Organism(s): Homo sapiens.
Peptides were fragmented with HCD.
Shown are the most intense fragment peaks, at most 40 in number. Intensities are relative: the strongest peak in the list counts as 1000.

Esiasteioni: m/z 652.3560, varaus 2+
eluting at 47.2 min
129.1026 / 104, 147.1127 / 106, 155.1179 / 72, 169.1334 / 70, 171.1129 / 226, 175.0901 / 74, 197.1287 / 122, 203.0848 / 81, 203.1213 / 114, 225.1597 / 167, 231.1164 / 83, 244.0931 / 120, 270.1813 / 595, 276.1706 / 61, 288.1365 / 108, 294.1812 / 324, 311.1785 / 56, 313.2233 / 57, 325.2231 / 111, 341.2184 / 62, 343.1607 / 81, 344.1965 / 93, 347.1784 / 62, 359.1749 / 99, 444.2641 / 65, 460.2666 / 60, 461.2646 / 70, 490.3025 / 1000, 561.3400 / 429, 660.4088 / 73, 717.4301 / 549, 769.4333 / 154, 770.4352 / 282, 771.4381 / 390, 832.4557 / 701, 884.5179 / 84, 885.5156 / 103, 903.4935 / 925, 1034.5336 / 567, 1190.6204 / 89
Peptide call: LGVMADGVAPVFK
Confidence in the match: high
Modifications: none
Matched intensity: 79%
Cleavages seen: 11 of 12
Source protein: WW domain-binding protein 4 (WBP4, O75554)
Residues whose order the peaks leave open: P10-V11
Matched peaks: 490.3025: y(4), 903.4935: y(9), 832.4557: y(8), 270.1813: b(3), 1034.5336: y(10), 717.4301: y(7), 561.3400: y(5), 294.1812: y(2), 171.1129: b(2), 197.1287: int. PV, 244.0931: int. ADG, 203.1213: int. VM-CO, 288.1365: int. GVM, 147.1127: y(1), 129.1026: y(1)-H2O, 359.1749: int. GVMA, 344.1965: int. PVF, 1190.6204: y(12), 231.1164: int. VM, 343.1607: int. ADGV, 203.0848: int. MA, 175.0901: int. MA-CO, 660.4088: y(6), 169.1334: int. PV-CO, 276.1706: y(2)-H2O